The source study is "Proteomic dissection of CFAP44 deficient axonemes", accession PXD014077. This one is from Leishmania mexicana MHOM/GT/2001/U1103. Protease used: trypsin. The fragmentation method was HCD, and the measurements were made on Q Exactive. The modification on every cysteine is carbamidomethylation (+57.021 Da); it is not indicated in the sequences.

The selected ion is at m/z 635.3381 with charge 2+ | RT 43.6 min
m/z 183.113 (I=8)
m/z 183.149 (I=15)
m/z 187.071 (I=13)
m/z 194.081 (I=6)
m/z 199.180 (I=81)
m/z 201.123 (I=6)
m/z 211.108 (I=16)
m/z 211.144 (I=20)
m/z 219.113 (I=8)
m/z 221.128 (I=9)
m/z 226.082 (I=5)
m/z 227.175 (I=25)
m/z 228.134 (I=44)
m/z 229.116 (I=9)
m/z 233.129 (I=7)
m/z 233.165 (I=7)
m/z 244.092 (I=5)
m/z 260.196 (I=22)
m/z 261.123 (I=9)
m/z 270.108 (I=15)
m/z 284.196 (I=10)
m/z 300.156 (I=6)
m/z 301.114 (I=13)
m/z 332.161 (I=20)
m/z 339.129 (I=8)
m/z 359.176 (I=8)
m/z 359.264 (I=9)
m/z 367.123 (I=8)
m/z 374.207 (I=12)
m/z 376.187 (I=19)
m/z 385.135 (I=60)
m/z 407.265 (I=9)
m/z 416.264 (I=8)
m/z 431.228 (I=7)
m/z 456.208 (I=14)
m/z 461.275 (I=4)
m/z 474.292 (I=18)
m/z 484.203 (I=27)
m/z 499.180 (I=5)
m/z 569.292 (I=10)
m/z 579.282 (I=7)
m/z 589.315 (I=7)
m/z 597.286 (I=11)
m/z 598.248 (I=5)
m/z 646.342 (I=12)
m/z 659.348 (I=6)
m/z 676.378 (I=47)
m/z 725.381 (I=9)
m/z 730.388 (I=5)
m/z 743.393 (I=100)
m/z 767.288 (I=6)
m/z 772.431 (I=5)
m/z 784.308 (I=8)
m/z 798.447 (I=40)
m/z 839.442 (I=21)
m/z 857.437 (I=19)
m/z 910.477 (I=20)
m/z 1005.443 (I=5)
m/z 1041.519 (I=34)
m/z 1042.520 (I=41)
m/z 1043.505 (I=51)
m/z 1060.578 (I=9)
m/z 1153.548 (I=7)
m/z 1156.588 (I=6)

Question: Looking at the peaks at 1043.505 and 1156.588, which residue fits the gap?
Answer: The gap equals 113.083 and corresponds to leucine or isoleucine (L/I), which has a residue mass of 113.084.

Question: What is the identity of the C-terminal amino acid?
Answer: K (lysine).

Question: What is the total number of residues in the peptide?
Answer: It has 12 residues.

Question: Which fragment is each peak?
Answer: 743.393 y7 | 199.180 a2 | 385.135 internal PGDD | 1043.505 y10 | 484.203 internal PGDDV | 227.175 b2 | 260.196 y2 | 857.437 y8 | 474.292 y4 | 270.108 internal PGD | 301.114 internal GEN | 646.342 y6 | 597.286 internal PGDDVL | 284.196 b3 | 359.264 y3 | 725.381 y7-H2O | 589.315 y5 | 1156.588 y11 | 300.156 internal LGE

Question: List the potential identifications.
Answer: {"LLGENPGDDVLK": "99%"}

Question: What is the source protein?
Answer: Centrin (LMXM_22_1410, E9AVX3), residues 109 to 120.

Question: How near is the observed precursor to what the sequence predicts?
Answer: Expected m/z 635.3379; deviation +0.3 ppm.

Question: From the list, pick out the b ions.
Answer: b2 and b3.

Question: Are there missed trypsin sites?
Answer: Zero.